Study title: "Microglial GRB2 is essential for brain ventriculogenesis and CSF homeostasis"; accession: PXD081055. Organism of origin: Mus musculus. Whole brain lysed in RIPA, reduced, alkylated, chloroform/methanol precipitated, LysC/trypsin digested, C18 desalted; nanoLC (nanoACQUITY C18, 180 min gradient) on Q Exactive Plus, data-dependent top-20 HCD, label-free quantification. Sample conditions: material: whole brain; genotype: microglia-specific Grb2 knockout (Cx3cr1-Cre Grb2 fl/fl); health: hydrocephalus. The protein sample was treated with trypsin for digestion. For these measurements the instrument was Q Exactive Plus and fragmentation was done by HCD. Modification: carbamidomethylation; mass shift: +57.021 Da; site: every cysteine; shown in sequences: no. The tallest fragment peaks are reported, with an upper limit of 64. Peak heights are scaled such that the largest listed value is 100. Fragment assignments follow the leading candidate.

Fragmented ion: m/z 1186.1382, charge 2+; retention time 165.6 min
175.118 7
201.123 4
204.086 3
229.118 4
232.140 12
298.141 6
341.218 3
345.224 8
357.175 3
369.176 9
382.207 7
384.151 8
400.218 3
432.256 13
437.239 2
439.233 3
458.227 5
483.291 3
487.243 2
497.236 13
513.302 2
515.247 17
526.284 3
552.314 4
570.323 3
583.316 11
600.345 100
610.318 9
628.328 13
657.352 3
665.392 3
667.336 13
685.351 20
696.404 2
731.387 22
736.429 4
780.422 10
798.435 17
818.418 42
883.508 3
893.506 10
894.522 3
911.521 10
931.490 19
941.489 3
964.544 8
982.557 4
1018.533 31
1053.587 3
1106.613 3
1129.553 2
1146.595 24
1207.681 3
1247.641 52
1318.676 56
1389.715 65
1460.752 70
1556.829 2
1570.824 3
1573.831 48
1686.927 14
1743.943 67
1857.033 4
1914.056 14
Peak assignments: 600.345 is y6, 1460.752 is y15, 1743.943 is y18, 1389.715 is y14, 1318.676 is y13, 1247.641 is y12, 1573.831 is y16, 818.418 is y8, 1018.533 is y10, 1146.595 is y11, 731.387 is y7, 685.351 is b8, 515.247 is b6, 798.435 is b9, 1686.927 is y17, 1914.056 is y20, 432.256 is y4, 628.328 is b7, 497.236 is b6-H2O, 667.336 is b8-H2O, 232.140 is y2, 583.316 is y6-NH3, 893.506 is b10-H2O, 780.422 is b9-H2O, 911.521 is b10, 369.176 is b4-H2O, 610.318 is b7-H2O, 964.544 is b11-H2O, 345.224 is y3, 175.118 is y1, 298.141 is b3-H2O, 458.227 is b5, 229.118 is b2, 201.123 is a2, 982.557 is b11, 1857.033 is y19, 1053.587 is b12, 657.352 is a8, 341.218 is internal GIGL, 1106.613 is b13-H2O
Possible identities:
* DLSAAGIGLLAAATQSLSMPASLGR, confident
Elemental formula: C101H175N29O34S | Monoisotopic mass: 2370.2577 Da | Mass error: +1.8 ppm | Bond coverage: 19 of 24 | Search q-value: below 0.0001 | Neutral mass: 2370.262 Da | Residues the ladder does not order: D1-L2, S3-A5, S16-L17, P20-A21